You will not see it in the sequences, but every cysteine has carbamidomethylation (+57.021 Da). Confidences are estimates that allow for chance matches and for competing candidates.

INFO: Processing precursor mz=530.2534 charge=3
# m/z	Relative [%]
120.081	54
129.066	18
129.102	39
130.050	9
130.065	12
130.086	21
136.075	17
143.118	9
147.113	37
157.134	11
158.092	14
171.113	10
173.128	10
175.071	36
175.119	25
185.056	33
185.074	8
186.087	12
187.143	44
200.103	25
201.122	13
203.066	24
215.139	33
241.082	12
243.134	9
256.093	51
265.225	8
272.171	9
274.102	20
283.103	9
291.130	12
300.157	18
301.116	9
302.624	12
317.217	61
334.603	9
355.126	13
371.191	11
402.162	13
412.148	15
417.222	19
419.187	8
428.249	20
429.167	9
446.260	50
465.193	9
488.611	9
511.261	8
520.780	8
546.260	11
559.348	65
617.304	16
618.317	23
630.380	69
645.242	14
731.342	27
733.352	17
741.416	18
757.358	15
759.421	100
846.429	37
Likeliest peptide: DSAQQDGQEALEGLK
Posterior probability: 0.99
Molecular formula: C64H105N19O28 | Theoretical neutral mass: 1587.7376 Da | Share of listed intensity explained: 61% | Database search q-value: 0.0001
Peak assignments:
- y1-18, 129.102
- y1-17, 130.086
- GL-28 internal, 143.118
- y1, 147.113
- GQ-28 internal, 158.092
- GL internal, 171.113
- a2, 175.071
- b2-18, 185.056
- GQ internal, 186.087
- AQ internal, 200.103
- b2, 203.066
- LE-28 internal, 215.139
- LE internal, 243.134
- b3-18, 256.093
- b3, 274.102
- LEG internal, 300.157
- QDG internal, 301.116
- y3, 317.217
- ALEG internal, 371.191
- b4, 402.162
- y4-18, 428.249
- y4, 446.260
- y5, 559.348
- y6, 630.380
- b6, 645.242
- y7-18, 741.416
- y7, 759.421

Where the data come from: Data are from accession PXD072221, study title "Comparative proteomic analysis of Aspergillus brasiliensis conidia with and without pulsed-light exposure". Sample species: Aspergillus brasiliensis CBS 101740. Experimental condition: strain: CBS 101740; material: conidia; treatment: untreated control; dose: 0 J/cm2. The proteins underwent trypsin digestion. MS instrument: Q Exactive HF.